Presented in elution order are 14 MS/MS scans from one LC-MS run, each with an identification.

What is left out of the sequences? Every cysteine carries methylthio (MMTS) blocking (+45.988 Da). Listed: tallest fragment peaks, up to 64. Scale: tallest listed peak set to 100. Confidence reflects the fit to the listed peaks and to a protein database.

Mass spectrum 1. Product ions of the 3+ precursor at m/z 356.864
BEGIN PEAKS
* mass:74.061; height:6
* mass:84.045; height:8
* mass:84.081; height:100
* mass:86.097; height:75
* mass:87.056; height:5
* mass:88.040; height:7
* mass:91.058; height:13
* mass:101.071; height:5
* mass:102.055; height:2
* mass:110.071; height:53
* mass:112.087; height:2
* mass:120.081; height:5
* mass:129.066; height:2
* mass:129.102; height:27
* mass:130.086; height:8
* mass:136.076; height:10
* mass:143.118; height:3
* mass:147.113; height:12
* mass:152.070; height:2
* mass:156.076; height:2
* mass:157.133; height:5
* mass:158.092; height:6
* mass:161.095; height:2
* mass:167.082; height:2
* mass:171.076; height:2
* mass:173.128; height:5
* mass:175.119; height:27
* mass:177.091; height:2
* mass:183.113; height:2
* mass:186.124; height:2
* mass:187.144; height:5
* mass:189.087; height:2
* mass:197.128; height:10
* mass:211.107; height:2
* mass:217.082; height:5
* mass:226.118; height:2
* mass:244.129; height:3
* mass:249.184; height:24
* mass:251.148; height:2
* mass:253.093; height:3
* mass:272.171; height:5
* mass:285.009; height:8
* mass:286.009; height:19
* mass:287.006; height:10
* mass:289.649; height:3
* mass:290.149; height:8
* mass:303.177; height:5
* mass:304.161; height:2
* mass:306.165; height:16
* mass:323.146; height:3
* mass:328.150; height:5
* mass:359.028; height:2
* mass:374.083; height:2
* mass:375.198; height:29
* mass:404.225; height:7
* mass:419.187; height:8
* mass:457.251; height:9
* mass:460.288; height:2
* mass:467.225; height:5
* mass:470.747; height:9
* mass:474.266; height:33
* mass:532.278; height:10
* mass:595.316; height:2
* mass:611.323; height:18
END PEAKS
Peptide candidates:
* KLDTHDLAR: good, 90%
Annotation: 74.061 (imm. T), 84.081 (imm. K-17), 86.097 (imm. L/I), 88.040 (imm. D), 110.071 (imm. H), 112.087 (imm. R-17), 158.092 (y1-17), 175.119 (y1), 289.649 (b5-17^2+), 306.165 (y5^2+), 467.225 (internal LDTH), 470.747 (y8^2+), 474.266 (y4), 595.316 (b5), 611.323 (y5)

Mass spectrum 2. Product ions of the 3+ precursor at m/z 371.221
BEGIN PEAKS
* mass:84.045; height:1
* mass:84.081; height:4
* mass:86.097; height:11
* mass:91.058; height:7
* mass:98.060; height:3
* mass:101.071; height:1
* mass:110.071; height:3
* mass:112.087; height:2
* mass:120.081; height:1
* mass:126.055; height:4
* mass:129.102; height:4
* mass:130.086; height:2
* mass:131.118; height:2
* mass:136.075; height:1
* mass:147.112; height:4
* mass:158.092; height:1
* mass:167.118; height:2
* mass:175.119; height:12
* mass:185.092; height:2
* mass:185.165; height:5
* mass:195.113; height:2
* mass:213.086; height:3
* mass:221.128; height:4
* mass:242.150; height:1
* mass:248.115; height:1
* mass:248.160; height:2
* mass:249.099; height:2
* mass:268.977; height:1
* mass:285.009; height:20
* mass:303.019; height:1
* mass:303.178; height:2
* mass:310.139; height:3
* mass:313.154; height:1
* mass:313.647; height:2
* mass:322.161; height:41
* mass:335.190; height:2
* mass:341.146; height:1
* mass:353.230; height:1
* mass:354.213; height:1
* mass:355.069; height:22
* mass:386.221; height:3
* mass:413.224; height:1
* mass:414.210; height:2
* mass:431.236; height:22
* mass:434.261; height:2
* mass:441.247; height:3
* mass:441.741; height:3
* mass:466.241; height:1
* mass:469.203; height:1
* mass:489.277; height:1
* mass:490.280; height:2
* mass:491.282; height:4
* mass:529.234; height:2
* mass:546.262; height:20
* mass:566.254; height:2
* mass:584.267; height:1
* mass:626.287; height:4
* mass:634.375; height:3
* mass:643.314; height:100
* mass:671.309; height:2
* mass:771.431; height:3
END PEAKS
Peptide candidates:
* VLQHSIVSTK: good, 90%
Annotation: 84.045 (imm. Q-17), 84.081 (imm. K-17), 86.097 (imm. L/I), 101.071 (imm. Q), 110.071 (imm. H), 129.102 (y1-18), 130.086 (y1-17), 147.112 (y1), 185.165 (a2), 248.160 (y2), 335.190 (y3), 386.221 (y7^2+), 434.261 (y4), 441.247 (y8-18^2+), 441.741 (y8-17^2+), 634.375 (y6), 771.431 (y7)

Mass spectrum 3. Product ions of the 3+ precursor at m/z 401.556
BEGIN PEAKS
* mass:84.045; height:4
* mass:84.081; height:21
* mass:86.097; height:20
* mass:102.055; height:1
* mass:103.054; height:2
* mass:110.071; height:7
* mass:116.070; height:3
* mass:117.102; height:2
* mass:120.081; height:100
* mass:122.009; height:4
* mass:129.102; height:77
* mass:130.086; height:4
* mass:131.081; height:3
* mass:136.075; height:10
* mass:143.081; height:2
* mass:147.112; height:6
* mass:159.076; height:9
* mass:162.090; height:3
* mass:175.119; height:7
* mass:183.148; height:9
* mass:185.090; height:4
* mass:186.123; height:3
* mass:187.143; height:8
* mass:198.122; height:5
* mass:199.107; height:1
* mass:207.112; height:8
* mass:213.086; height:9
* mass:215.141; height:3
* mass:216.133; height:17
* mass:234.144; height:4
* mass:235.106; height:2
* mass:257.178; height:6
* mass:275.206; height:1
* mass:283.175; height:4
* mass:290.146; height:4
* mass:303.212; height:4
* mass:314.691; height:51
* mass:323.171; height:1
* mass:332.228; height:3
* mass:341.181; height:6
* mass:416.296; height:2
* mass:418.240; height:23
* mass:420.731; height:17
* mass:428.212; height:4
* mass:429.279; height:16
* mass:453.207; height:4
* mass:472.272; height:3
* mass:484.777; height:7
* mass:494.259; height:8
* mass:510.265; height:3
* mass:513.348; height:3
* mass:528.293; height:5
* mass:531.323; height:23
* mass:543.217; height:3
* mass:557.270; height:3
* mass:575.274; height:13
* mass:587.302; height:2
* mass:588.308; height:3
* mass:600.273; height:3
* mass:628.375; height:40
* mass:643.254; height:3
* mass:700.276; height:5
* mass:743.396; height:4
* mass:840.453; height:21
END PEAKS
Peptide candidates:
* FSKPDPLKRD: firm, 99%
Annotation: 84.081 (imm. K-17), 86.097 (imm. L/I), 120.081 (imm. F), 185.090 (internal PD-28), 198.122 (internal SK-18), 207.112 (a2), 213.086 (internal PD), 216.133 (internal SK), 235.106 (b2), 290.146 (y2), 314.691 (y5^2+), 341.181 (internal KPD), 418.240 (y3), 420.731 (y7^2+), 428.212 (internal SKPD), 484.777 (y8^2+), 528.293 (y9^2+), 531.323 (y4), 557.270 (b5-18), 575.274 (b5), 628.375 (y5), 743.396 (y6), 840.453 (y7)

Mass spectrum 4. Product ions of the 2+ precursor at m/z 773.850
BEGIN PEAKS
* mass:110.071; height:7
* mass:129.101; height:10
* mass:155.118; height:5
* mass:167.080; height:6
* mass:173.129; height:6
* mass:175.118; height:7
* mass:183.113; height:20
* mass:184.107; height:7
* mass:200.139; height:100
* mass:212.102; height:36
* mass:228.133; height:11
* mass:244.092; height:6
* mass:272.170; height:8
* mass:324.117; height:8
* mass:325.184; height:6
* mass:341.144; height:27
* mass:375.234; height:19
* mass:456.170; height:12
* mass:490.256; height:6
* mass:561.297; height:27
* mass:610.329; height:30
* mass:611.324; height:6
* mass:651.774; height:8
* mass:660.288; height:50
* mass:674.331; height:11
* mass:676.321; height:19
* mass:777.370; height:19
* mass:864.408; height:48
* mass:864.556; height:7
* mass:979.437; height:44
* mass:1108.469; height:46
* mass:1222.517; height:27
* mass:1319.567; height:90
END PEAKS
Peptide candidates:
* NLPNEDSTDADLSR: firm, 99%
Annotation: 175.118 (y1), 184.107 (internal PN-28), 200.139 (a2), 212.102 (internal PN), 228.133 (b2), 244.092 (internal NE), 325.184 (b3), 341.144 (internal PNE), 375.234 (y3), 456.170 (internal PNED), 490.256 (y4), 561.297 (y5), 651.774 (y12-17^2+), 660.288 (y12^2+), 676.321 (y6), 777.370 (y7), 864.408 (y8), 979.437 (y9), 1108.469 (y10), 1222.517 (y11), 1319.567 (y12)

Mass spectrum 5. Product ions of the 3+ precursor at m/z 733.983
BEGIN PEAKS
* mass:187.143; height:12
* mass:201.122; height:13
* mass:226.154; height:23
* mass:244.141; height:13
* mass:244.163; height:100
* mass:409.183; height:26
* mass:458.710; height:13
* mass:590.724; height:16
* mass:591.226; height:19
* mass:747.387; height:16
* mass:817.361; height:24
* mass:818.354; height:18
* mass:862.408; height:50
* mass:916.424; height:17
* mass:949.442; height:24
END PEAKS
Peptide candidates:
* VGQHEHEVCDASDSTDSIPK: good, 90%
Annotation: 201.122 (internal SI), 226.154 (y2-18), 244.163 (y2), 409.183 (b7^2+), 458.710 (b8^2+), 590.724 (b10^2+), 591.226 (b10^2+ isotope), 747.387 (y7), 817.361 (b7), 862.408 (y8), 916.424 (b8), 949.442 (y9)

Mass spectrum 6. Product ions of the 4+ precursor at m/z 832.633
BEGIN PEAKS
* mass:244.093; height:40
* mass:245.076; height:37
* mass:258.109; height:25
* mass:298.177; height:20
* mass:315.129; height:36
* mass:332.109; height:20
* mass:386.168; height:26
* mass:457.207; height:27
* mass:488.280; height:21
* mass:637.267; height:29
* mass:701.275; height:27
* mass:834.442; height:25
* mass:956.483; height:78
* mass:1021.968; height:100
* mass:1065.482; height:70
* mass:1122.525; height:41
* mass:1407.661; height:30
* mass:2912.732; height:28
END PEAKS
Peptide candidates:
* AADQADESSPLLSPSNSNHPSEHPQQDLNNK: good, 90%
Annotation: 244.093 (internal DQ), 245.076 (internal DE), 258.109 (b3), 298.177 (internal SPL), 315.129 (internal ADQ), 332.109 (internal DES), 386.168 (b4), 457.207 (b5), 488.280 (y4), 637.267 (internal PSNSNH), 701.275 (b7), 956.483 (y8), 1021.968 (y18^2+), 1065.482 (y19^2+)

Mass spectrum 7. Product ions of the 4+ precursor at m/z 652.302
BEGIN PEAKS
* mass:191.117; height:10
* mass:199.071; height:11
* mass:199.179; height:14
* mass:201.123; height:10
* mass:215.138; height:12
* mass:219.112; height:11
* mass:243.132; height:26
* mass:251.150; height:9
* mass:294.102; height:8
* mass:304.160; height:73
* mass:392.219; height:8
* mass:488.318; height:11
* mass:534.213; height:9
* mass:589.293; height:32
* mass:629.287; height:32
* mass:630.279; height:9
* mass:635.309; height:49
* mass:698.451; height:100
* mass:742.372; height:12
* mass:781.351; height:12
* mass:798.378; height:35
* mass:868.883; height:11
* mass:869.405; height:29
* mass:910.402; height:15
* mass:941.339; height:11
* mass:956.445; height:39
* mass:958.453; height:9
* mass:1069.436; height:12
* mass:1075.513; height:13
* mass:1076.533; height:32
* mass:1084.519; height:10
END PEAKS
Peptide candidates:
* DGNDKVLEDSTIHIKDYEDDER: good, 90%
Annotation: 304.160 (y2), 534.213 (y4), 629.287 (b6), 742.372 (b7), 941.339 (y7), 1069.436 (y8)

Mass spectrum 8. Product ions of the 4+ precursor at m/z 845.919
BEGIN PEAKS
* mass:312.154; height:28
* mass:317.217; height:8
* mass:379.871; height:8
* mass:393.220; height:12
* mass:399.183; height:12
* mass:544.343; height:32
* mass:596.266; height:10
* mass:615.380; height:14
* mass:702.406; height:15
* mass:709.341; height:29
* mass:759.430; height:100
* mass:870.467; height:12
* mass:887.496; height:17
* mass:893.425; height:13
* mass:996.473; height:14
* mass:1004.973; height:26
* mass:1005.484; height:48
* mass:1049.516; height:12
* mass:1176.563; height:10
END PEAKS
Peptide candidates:
* SLEEHLIEDDKTHNTFVPVDSSQGSAGAVVAK: good, 90%
Annotation: 312.154 (b3-18), 317.217 (y3), 399.183 (internal PVDS), 544.343 (y6), 596.266 (b5), 615.380 (y7), 702.406 (y8), 709.341 (b6), 759.430 (y9), 870.467 (y10-17), 887.496 (y10), 996.473 (b17-17^2+), 1004.973 (b17^2+), 1176.563 (y13)

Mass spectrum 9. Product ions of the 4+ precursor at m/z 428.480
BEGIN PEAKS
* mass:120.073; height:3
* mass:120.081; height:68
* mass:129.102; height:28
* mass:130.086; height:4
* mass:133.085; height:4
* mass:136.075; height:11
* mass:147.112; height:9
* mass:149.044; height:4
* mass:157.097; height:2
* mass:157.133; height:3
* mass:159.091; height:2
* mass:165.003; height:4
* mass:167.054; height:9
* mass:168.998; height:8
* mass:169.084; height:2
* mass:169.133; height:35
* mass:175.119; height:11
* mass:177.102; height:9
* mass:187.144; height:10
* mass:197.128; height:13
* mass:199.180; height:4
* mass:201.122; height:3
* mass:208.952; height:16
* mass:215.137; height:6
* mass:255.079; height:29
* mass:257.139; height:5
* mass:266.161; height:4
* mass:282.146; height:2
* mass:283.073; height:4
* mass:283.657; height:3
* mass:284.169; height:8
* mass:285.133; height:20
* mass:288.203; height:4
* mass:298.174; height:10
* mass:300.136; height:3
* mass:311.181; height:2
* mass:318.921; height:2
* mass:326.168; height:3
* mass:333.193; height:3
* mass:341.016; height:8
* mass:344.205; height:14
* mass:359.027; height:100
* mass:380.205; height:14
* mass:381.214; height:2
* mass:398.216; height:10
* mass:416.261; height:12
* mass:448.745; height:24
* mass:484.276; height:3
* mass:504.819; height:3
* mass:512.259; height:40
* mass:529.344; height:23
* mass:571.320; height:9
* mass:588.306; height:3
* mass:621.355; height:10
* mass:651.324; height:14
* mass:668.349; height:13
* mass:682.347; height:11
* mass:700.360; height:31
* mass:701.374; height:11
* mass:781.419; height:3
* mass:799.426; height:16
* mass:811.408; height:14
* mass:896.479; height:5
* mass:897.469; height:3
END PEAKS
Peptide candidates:
* HFLNVGFPVESSLHK: firm, 99%
Annotation: 120.081 (imm. F), 129.102 (y1-18), 130.086 (y1-17), 147.112 (y1), 257.139 (a2), 266.161 (y2-18), 284.169 (y2), 285.133 (b2), 326.168 (b6-17^2+), 380.205 (b3-18), 398.216 (b3), 448.745 (y8^2+), 512.259 (b4), 571.320 (y5), 651.324 (b6-17), 668.349 (b6), 682.347 (y6-18), 700.360 (y6), 781.419 (y7-18), 799.426 (y7), 896.479 (y8)

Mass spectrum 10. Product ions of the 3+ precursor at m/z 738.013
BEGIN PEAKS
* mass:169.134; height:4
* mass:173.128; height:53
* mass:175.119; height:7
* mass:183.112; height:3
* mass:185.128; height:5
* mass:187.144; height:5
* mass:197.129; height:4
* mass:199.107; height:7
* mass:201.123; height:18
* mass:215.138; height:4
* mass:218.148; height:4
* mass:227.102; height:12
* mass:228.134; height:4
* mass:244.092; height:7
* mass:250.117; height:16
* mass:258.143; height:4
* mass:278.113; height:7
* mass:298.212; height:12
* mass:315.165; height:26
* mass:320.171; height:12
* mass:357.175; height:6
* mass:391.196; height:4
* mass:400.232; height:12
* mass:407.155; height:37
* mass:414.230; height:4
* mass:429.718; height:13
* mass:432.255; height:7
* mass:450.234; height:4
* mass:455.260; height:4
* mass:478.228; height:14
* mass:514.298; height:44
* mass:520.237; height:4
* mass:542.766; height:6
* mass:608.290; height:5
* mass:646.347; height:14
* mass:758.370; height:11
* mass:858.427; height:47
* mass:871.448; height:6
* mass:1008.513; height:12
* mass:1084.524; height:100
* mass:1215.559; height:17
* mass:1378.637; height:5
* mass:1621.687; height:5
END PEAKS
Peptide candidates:
* SLNYINEYMPEPDVDKER: firm, 99%
Annotation: 173.128 (a2), 175.119 (y1), 183.112 (b2-18), 199.107 (internal PE-28), 201.123 (b2), 227.102 (internal PE), 228.134 (internal LN), 244.092 (internal NE), 250.117 (internal NY-28), 258.143 (internal KE), 278.113 (internal NY), 315.165 (b3), 357.175 (internal INE), 391.196 (internal LNY), 407.155 (internal NEY), 429.718 (y7^2+), 432.255 (y3), 450.234 (a4), 478.228 (b4), 520.237 (internal YINE), 542.766 (y9^2+), 608.290 (y10^2+), 646.347 (y5), 858.427 (y7), 1084.524 (y9), 1215.559 (y10), 1378.637 (y11)

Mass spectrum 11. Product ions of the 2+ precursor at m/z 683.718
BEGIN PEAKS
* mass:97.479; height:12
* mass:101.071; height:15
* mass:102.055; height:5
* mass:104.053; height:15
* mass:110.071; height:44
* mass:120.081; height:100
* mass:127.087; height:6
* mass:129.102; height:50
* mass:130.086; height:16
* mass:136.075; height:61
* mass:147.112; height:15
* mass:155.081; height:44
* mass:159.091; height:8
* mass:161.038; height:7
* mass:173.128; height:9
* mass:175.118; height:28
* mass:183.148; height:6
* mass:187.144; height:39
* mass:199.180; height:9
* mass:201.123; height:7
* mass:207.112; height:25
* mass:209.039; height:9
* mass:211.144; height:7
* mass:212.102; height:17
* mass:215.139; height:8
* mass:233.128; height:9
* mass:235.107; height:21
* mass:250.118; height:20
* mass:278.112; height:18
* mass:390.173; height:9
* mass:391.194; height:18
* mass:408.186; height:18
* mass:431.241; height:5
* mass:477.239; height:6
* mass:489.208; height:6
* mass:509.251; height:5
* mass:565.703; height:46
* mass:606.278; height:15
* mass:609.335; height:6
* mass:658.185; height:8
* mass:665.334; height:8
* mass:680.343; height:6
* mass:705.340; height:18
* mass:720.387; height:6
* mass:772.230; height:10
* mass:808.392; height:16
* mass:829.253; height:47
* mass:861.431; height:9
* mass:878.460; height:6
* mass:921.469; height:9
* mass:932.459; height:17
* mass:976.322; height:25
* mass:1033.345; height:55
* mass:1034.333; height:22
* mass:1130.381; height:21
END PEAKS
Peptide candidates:
* SCPGFGNCQCGR: firm, 99%
Annotation: 101.071 (imm. Q), 120.081 (imm. F), 175.118 (y1), 209.039 (a2), 565.703 (y10^2+), 658.185 (y5), 772.230 (y6), 829.253 (y7), 976.322 (y8), 1033.345 (y9), 1130.381 (y10)

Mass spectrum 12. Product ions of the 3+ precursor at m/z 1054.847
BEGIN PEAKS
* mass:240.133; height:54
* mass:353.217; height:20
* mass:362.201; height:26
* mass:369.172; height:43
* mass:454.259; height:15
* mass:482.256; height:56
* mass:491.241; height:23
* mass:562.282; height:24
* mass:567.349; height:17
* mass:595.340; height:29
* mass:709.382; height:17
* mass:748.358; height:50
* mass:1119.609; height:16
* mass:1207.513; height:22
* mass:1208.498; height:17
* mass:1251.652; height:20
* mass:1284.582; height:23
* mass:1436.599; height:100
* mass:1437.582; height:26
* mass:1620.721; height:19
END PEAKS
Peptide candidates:
* [Gln->pyro-Glu]-QKELINSLNLDKYAINDNSEEWAESQK: firm, 99%
Annotation: 240.133 (b2), 362.201 (y3), 369.172 (b3), 454.259 (a4), 482.256 (b4), 491.241 (y4), 562.282 (y5), 567.349 (a5), 595.340 (b5), 709.382 (b6), 748.358 (y6), 1119.609 (b10-17), 1207.513 (y10), 1251.652 (b11), 1284.582 (y22^2+), 1436.599 (y12), 1620.721 (y14)

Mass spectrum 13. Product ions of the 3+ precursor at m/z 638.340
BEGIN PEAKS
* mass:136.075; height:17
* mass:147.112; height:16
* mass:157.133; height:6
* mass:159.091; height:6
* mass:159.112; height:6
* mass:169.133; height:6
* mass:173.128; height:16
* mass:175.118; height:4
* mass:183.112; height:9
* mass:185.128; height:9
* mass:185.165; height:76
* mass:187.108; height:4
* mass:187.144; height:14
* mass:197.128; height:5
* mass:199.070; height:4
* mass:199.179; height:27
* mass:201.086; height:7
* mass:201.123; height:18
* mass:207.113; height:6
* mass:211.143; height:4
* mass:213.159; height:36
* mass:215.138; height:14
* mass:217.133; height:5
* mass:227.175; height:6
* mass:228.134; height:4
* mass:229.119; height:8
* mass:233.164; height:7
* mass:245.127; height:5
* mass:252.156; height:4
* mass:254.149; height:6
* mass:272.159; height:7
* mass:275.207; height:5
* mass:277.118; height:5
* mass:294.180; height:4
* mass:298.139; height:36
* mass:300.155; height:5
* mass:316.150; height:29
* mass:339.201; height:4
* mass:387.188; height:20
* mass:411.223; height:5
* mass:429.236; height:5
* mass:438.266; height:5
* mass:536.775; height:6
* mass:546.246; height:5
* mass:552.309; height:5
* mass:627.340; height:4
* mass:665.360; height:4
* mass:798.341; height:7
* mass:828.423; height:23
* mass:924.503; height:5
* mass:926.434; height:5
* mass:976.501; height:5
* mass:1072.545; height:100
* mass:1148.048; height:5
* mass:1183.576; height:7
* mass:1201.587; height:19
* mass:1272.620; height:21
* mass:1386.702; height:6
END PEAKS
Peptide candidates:
* VLLDSLAEPFFENYKK: firm, 99%
Annotation: 136.075 (imm. Y), 147.112 (y1), 157.133 (internal LA-28), 173.128 (internal SL-28), 183.112 (internal SL-18), 185.128 (internal LA), 185.165 (a2), 199.179 (internal LL-28), 201.086 (internal AE), 201.123 (internal SL), 213.159 (b2), 217.133 (internal PF-28), 227.175 (internal LL), 229.119 (internal LD), 245.127 (internal PF), 254.149 (internal SLA-18), 272.159 (internal SLA), 275.207 (y2), 277.118 (internal FE), 298.139 (internal AEP), 316.150 (internal LDS), 387.188 (internal DSLA), 411.223 (internal LAEP), 429.236 (internal LLDS), 438.266 (y3), 536.775 (y8^2+), 552.309 (y4), 798.341 (internal PFFENY), 828.423 (y6), 1072.545 (y8), 1183.576 (y9-18), 1201.587 (y9), 1272.620 (y10)

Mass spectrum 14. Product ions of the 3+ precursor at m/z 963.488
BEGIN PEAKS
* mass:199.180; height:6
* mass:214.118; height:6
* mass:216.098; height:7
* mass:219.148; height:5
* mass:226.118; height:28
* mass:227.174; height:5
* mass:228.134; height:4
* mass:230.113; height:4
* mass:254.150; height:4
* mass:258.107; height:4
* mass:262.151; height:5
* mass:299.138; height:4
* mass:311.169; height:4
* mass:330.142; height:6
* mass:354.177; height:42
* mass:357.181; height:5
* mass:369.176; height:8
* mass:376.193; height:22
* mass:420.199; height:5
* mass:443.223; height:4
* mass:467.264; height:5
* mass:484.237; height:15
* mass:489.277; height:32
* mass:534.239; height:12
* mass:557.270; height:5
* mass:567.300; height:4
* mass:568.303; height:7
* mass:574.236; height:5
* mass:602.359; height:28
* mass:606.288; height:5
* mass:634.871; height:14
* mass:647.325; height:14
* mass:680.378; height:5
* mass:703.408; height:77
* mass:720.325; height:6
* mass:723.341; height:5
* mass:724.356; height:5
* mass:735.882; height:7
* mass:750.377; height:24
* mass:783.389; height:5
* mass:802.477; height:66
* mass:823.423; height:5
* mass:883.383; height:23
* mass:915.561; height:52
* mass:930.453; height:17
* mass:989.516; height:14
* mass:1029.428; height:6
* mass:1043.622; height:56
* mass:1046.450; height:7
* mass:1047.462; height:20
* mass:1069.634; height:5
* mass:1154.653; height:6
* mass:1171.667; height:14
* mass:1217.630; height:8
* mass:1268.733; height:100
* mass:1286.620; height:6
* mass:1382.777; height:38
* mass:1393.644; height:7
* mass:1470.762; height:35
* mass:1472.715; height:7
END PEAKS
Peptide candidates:
* LGESSYTYYSQNINPQQLVTLLNSR: good, 90%
Annotation: 199.180 (internal LL-28), 216.098 (internal SQ), 226.118 (internal PQ), 227.174 (internal LL), 228.134 (internal NI), 262.151 (y2), 330.142 (internal SQN), 354.177 (internal PQQ), 369.176 (b4-18), 376.193 (y3), 443.223 (internal SQNI), 467.264 (internal PQQL), 489.277 (y4), 602.359 (y5), 634.871 (y11^2+), 703.408 (y6), 720.325 (b7-18), 802.477 (y7), 883.383 (b8-18), 915.561 (y8), 1043.622 (y9), 1046.450 (b9-18), 1154.653 (y10-17), 1171.667 (y10), 1268.733 (y11), 1286.620 (y22-17^2+), 1382.777 (y12)

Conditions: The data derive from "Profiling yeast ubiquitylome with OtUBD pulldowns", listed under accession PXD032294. Source species: Saccharomyces cerevisiae. Protein digestion was performed with trypsin. Instrument: Q Exactive.